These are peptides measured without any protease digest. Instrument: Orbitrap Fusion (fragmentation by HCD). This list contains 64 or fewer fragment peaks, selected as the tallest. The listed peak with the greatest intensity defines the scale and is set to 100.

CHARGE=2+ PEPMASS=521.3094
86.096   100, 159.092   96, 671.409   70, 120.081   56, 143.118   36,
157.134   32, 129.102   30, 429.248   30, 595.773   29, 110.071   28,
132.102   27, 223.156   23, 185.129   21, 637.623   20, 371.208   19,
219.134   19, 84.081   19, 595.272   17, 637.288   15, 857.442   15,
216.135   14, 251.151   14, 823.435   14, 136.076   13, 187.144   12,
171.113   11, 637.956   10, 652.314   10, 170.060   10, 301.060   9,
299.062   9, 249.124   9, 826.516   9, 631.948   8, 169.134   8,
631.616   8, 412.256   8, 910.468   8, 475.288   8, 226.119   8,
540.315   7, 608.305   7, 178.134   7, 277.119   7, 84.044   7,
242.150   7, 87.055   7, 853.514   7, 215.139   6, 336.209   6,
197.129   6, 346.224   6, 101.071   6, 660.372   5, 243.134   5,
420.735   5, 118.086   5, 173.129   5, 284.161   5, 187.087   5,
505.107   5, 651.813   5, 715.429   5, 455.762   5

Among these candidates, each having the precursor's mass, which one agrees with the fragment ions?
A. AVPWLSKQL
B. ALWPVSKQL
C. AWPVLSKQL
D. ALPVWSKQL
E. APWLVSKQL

B.

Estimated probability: 0.99
Peaks accounted for: 84.044 -> imm(Q-NH3); 84.081 -> imm(K-NH3); 86.096 -> imm(L/I); 101.071 -> imm(Q); 132.102 -> y1; 157.134 -> a2; 159.092 -> imm(W); 169.134 -> internal PV-CO; 185.129 -> b2; 197.129 -> internal PV; 216.135 -> internal SK; 242.150 -> y2-H2O; 243.134 -> y2-NH3; 284.161 -> internal PVS; 336.209 -> y6++; 371.208 -> b3; 412.256 -> internal PVSK; 420.735 -> y7-NH3++; 429.248 -> y7++; 455.762 -> b8++; 475.288 -> y4; 540.315 -> internal PVSKQ; 671.409 -> y6